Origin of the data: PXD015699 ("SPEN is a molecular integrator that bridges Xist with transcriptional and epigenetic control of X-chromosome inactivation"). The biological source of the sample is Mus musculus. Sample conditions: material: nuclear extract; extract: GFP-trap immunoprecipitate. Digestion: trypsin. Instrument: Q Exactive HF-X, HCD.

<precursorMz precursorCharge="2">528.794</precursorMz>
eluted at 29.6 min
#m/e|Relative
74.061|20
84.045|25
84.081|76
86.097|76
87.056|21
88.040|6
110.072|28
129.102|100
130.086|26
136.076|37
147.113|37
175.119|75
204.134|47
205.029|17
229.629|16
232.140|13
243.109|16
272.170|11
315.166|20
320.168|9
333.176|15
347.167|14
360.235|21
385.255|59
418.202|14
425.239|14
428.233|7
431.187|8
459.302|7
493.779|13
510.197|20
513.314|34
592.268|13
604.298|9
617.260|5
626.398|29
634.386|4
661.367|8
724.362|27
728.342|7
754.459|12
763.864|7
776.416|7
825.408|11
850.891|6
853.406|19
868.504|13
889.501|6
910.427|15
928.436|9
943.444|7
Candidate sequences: {"TSNQLQPIR": "99%"}
Mods: none; Elemental formula: C44H77N15O15; Bond coverage: 6 of 8; Protein: Flap endonuclease GEN homolog 1 (Gen1, Q8BMI4); Organism: Mus musculus
Fragment annotation:
- 74.061: a(1)
- 84.045: Q-NH3 immonium
- 86.097: L/I immonium
- 87.056: N immonium
- 175.119: y(1)
- 385.255: y(3)
- 431.187: b(4)
- 513.314: y(4)
- 626.398: y(5)
- 754.459: y(6)
- 868.504: y(7)